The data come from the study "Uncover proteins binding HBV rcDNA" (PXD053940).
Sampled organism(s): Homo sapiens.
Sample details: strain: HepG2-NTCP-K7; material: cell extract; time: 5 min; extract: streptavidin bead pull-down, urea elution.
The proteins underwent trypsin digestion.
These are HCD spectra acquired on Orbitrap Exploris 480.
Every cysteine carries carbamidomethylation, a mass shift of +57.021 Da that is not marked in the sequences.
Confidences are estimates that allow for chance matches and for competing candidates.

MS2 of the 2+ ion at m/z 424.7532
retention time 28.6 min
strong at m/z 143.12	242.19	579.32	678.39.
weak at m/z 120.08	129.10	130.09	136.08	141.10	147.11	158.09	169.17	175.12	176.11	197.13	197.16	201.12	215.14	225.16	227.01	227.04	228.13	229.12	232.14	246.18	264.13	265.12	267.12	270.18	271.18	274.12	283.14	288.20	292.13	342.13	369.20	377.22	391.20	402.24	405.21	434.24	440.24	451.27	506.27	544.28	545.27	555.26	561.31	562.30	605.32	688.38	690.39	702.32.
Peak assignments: no ion series assigned
Hits: unknown
Measured neutral mass: 847.492 Da